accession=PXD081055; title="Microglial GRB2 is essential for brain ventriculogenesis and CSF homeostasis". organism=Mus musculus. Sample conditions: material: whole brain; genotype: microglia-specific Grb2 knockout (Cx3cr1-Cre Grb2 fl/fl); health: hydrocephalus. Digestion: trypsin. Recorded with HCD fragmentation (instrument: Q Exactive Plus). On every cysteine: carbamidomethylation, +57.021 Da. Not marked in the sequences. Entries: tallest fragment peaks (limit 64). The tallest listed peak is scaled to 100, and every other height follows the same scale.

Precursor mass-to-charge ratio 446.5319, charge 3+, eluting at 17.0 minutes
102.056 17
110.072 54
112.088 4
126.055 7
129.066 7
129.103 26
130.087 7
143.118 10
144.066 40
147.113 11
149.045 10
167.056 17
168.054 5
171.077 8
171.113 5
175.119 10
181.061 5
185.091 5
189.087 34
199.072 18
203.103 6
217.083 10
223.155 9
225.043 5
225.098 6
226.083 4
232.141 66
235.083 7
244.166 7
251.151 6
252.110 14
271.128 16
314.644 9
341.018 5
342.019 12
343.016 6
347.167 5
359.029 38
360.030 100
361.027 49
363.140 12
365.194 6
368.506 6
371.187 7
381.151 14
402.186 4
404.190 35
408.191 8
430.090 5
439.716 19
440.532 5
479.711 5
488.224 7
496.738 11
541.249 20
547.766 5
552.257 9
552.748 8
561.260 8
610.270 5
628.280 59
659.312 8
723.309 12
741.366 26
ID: DTENHISHGDGR
Estimated confidence: confident
Modifications: none | Theoretical neutral mass: 1336.5756 Da | Precursor error: -1.3 ppm | Bonds covered: 11 of 11 | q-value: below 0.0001 | Source protein: MAP/microtubule affinity-regulating kinase 3 (Mark3, Q03141) | Location: 14-25 | Neutral mass: 1336.574 Da
Assigned peaks:
102.056 17 E immonium
110.072 54 H immonium
112.088 4 R-NH3 immonium
126.055 7 ?
129.066 7 ?
129.103 26 ?
130.087 7 ?
143.118 10 ?
144.066 40 ?
147.113 11 ?
149.045 10 ?
167.056 17 ?
168.054 5 ?
171.077 8 ?
171.113 5 ?
175.119 10 y(1)
181.061 5 ?
185.091 5 ?
189.087 34 a(2)
199.072 18 b(2)-H2O
203.103 6 ?
217.083 10 b(2)
223.155 9 int(HI-CO)
225.043 5 ?
225.098 6 int(SH)
226.083 4 ?
232.141 66 y(2)
235.083 7 ?
244.166 7 ?
251.151 6 int(HI)
252.110 14 int(NH)
271.128 16 y(5)²⁺
314.644 9 y(6)²⁺
341.018 5 ?
342.019 12 ?
343.016 6 ?
347.167 5 y(3)
359.029 38 ?
360.030 100 ?
361.027 49 ?
363.140 12 int(ENH-H2O)
365.194 6 int(NHI)
368.506 6 ?
371.187 7 y(7)²⁺
381.151 14 int(ENH)
402.186 4 ?
404.190 35 y(4)
408.191 8 y(11)³⁺
430.090 5 ?
439.716 19 y(8)²⁺
440.532 5 parent-H2O³⁺
479.711 5 ?
488.224 7 y(9)-NH3²⁺
496.738 11 y(9)²⁺
541.249 20 y(5)
547.766 5 ?
552.257 9 y(10)-H2O²⁺
552.748 8 y(10)-NH3²⁺
561.260 8 y(10)²⁺
610.270 5 y(6)-H2O
628.280 59 y(6)
659.312 8 ?
723.309 12 ?
741.366 26 y(7)